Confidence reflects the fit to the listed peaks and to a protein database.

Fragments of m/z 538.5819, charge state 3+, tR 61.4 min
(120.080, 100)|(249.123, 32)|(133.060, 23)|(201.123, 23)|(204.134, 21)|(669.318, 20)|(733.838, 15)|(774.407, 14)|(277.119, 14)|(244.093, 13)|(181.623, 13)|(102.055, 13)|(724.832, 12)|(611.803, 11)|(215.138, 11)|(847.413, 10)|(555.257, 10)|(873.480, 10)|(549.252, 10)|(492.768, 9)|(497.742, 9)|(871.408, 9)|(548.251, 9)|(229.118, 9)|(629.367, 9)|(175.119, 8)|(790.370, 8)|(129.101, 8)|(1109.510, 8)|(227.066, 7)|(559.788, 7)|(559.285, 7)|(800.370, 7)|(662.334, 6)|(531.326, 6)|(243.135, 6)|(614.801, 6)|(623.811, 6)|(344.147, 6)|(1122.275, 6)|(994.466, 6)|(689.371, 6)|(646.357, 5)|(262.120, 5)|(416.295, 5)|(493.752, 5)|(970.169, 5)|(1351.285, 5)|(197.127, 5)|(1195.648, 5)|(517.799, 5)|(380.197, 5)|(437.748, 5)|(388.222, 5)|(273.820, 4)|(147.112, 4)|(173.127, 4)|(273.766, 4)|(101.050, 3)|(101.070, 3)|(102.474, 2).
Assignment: FEDIDFDKDDAVGK [99%]
Share of listed intensity explained: 52%
Cleavages seen: 8 of 13
Cleavage: one end was not made by the enzyme
Fragment annotation: y1 = 147.112 | y2 = 204.134 | y8 = 847.413 | y9 = 994.466 | y9²⁺ = 497.742 | y10 = 1109.510 | y10²⁺ = 555.257 | y11²⁺ = 611.803 | y12²⁺ = 669.318 | y13²⁺ = 733.838 | b2 = 277.119 | y1-H2O = 129.101 | y13-H2O²⁺ = 724.832 | a2 = 249.123 | internal-DI-CO = 201.123 | internal-DI = 229.118 | internal-DID = 344.147 | imm(E) = 102.055 | imm(F) = 120.080

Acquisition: Source organism: Arabidopsis thaliana. Conditions of this sample: genotype: DCS2 overexpression (YFP tag); treatment: immunoprecipitation bait DCS2 (YFP tag). Proteins were cut into peptides with trypsin. Note that the data were acquired on Orbitrap Fusion with HCD fragmentation.